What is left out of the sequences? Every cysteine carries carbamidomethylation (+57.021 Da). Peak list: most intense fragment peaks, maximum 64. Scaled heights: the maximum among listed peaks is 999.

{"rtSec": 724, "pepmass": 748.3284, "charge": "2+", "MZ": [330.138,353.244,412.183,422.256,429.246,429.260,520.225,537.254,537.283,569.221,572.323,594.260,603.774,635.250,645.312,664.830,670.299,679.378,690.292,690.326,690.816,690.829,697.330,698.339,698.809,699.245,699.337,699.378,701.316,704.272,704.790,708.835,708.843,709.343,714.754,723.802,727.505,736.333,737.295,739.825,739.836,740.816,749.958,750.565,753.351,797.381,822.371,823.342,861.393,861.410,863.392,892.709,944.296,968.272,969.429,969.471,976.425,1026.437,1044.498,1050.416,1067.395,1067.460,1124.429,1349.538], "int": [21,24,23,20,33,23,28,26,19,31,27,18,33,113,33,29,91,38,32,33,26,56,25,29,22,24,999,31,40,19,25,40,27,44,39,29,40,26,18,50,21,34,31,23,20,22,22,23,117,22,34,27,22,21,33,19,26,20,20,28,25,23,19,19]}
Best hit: PRVS[+79.9663]DSESEGPQK
How sure: confident, 99%
Alternatives: -
Modifications: phosphorylation on S4
Molecular formula: C57H95N18O27P
Monoisotopic mass: 1494.6352 Da
Intensity explained: 54%
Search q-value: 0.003
Protein's organism: Homo sapiens
Precursor neutral mass: 1494.642 Da
Fragment assignments: 429.246 = y4, 645.312 = y6, 861.393 = y8, 976.425 = y9, 520.225 = b4, 635.250 = b5, 1067.395 = b9, 1124.429 = b10, 1349.538 = b12, 422.256 = b4-H3PO4, 537.283 = b5-H3PO4, 704.272 = b6-H2O, 753.351 = b7-H3PO4, 969.429 = b9-H3PO4, 1026.437 = b10-H3PO4, 699.337 = prec-H3PO4^2+, 739.825 = prec-NH3^2+, 412.183 = internal EGPQ

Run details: Source species: Homo sapiens. Experimental condition: strain: HEK293T; material: cell lysate; extract: TiO2 phosphopeptide enrichment; genotype: GFP only (control). The protein sample was treated with trypsin for digestion.